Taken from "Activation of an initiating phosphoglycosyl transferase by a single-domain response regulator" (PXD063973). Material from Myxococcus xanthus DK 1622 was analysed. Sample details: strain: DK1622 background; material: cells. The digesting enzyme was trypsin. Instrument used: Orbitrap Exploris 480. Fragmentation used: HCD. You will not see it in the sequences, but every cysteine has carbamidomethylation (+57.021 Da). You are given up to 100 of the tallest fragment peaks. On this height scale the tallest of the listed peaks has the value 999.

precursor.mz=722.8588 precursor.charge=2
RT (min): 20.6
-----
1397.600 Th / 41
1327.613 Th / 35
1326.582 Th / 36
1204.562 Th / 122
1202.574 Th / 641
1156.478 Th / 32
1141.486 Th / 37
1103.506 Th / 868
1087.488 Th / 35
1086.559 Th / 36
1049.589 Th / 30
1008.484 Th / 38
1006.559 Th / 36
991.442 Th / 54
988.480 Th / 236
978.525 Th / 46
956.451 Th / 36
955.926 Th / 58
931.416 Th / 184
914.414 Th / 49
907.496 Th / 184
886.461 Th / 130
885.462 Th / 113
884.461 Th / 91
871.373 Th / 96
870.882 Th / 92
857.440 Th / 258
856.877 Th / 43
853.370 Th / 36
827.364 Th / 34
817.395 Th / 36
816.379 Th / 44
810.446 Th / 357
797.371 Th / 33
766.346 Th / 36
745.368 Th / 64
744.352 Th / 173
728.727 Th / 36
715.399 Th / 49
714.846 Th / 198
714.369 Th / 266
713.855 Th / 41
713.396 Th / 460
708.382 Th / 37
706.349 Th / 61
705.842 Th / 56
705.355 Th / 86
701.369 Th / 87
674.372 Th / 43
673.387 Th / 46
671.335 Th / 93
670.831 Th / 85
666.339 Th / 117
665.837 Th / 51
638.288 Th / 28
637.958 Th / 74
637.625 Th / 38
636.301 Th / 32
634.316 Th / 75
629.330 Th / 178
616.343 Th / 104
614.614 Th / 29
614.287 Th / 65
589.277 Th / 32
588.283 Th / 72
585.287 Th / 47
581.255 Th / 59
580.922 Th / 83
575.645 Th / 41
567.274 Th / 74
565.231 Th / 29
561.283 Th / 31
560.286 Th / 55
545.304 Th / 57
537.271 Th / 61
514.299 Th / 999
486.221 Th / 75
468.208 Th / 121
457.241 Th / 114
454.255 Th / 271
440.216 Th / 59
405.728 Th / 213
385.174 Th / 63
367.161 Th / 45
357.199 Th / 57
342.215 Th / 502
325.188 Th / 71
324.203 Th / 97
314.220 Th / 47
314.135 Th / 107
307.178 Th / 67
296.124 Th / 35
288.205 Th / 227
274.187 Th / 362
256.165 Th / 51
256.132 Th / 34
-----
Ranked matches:
* NKVDMLDDPELR [firm]
PTMs: none
Error: +0.2 ppm
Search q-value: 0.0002
Cleavage: one end was not made by the enzyme
Residues the ladder does not order: P9-E10, L11-R12
Matched peaks: 288.205 -> y2; 314.220 -> a3; 324.203 -> b3-18; 325.188 -> b3-17; 342.215 -> b3; 440.216 -> b4-17; 457.241 -> b4; 514.299 -> y4; 560.286 -> a5; 588.283 -> b5; 629.330 -> y5; 665.837 -> y11^2+; 701.369 -> b6; 713.855 -> precursor-18^2+; 744.352 -> y6; 857.440 -> y7; 931.416 -> b8; 988.480 -> y8; 1103.506 -> y9; 1202.574 -> y10